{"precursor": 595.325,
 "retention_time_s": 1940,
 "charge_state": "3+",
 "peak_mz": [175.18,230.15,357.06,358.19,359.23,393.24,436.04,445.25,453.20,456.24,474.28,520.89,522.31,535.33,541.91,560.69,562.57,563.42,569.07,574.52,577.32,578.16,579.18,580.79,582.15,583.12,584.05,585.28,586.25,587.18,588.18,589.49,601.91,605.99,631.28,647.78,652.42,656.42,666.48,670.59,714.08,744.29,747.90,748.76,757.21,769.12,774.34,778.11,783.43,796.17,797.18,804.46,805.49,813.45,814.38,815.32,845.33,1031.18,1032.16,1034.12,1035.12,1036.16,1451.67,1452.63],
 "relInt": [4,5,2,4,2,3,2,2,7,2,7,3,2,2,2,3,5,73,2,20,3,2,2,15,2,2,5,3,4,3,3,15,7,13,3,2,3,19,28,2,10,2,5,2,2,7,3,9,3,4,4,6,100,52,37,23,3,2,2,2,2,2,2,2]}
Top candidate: [+229.1629]-QSEGLTK[+229.1629]EYDR
Estimated confidence: secure, 99%
Mods: a TMT 6/10/11-plex tag on the N-terminus and a TMT 6/10/11-plex tag on K7; Calculated monoisotopic mass: 1782.9518 Da; Cleavages seen: 10 of 10; Neutral mass: 1782.953 Da; Order not fixed by the main ion series: none
Fragment assignments:
| m/z | ion |
|---|---|
| 805.49 | b10(2+) |
| 666.48 | b8(2+) |
| 574.52 | b3 |
| 589.49 | prec-18(3+) |
| 605.99 | y8(2+) |
| 714.08 | y10(2+) |
| 601.91 | b7(2+) |
| 453.20 | y3 |
| 747.90 | b9(2+) |
| 358.19 | b1 |
| 175.18 | y1 |
| 631.28 | b4 |
| 845.33 | b6 |
| 520.89 | y6(2+) |
| 577.32 | y7(2+) |
| 670.59 | y9(2+) |
| 445.25 | b2 |

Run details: Sample from Homo sapiens. Sample conditions: run type: fraction series; material: hiPSC-derived pancreatic endocrine cells and adult pancreatic islets (mixed in TMT pool); extract: basic pH reversed-phase peptide fraction. Peptides were produced with trypsin as the protease. Instrument: Orbitrap Fusion, CID. Low-resolution MS/MS; allow 0.5 m/z on fragment masses.